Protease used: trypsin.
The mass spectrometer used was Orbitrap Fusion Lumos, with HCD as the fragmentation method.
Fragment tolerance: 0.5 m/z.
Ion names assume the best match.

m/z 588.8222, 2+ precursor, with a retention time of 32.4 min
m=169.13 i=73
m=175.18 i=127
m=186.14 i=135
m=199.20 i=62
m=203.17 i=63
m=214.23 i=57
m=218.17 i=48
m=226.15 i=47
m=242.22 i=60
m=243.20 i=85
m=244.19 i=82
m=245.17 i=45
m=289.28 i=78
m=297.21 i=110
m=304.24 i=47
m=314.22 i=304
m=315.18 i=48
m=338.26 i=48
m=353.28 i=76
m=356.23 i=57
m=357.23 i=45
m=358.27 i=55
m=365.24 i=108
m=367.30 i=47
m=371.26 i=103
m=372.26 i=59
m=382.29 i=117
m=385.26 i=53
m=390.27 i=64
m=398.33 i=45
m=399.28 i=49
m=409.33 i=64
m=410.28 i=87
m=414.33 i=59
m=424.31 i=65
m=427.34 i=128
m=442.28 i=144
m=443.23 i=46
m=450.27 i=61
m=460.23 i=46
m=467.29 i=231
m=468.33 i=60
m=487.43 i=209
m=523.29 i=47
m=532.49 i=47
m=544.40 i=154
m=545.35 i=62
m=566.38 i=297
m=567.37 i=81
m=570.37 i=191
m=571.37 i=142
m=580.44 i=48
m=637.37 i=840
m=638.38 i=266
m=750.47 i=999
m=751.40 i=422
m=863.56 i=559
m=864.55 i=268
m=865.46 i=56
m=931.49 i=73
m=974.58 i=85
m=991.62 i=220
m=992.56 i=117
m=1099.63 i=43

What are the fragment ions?
y1: 175.18
y2: 304.24
y3: 467.29
y4: 566.38
y5: 637.37
y6: 750.47
y7: 863.56
y8: 991.62
b2: 186.14
b3: 314.22
b4: 427.34
y3-NH3: 450.27
y8-H2O++: 487.43
y9-H2O++: 544.40
b2-NH3: 169.13
b3-NH3: 297.21
b4-H2O: 409.33
b4-NH3: 410.28
b5-NH3: 523.29
a4: 399.28
y8-NH3 or a9: 974.58
y3 M+1: 468.33
y4 M+1: 567.37
y5 M+1: 638.38
y6 M+1: 751.40
y7 M+1: 864.55
y8 M+1: 992.56

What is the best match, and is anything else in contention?
1. ANQLLAVYER (0.99)

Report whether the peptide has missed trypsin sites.
No missed cleavages.